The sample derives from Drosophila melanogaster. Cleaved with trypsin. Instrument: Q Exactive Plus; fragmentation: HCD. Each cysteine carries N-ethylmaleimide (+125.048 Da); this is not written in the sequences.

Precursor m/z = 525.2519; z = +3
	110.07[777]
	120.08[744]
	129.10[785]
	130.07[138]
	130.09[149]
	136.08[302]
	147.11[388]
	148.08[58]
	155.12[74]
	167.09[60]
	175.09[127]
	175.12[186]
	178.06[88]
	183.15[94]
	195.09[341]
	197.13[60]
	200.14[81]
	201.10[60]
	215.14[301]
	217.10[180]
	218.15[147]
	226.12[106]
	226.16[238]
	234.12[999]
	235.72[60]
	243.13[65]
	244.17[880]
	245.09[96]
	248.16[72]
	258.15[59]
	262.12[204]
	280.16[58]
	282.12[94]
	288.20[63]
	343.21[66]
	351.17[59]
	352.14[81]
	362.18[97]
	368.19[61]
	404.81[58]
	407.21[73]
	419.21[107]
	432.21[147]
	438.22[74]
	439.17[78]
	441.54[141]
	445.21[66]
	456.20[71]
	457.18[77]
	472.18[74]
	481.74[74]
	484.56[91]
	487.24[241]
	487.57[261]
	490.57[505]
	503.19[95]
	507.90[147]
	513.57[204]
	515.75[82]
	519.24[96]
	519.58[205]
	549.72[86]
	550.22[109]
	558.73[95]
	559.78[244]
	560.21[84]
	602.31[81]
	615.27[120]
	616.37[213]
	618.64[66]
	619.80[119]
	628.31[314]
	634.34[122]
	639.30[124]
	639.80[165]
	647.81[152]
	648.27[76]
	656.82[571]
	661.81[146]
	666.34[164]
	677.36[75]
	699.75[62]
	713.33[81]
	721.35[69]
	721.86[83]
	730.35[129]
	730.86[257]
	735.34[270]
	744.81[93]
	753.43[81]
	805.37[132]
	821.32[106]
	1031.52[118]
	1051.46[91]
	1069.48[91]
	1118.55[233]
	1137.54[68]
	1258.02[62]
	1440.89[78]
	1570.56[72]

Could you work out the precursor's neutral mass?
1572.734 Da [(m/z − 1.00728) × 3].

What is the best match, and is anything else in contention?
NFGHSYDHGTLTPK - 99%

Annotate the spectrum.
y1+	147.11
y2+	244.17
y6+	616.37
y7+	753.43
y9+	1031.52
y10+	1118.55
y10++	559.78
y11++	628.31
y11+++	419.21
y12++	656.82
y12+++	438.22
y13++	730.35
y13+++	487.24
b2+	262.12
b4+	456.20
b7+	821.32
b10++	558.73
b11++	615.27
y1-H2O+	129.10
y1-NH3+	130.09
y2-H2O+	226.16
y12-H2O++	647.81
y13-H2O++	721.35
b2-NH3+	245.09
b4-NH3+	439.17
b10-H2O++	549.72
a2+	234.12
prec-H2O+++	519.24
prec-NH3+++	519.58
internal GH-CO	167.09
internal GH	195.09
internal TL-H2O	197.13
internal TL	215.14
internal GHS	282.12
internal HSYD	503.19
Imm-H	110.07
Imm-F	120.08
Imm-Y	136.08
y13+++ 13C	487.57
b10-H2O++ 13C	550.22
y13-H2O++ 13C	721.86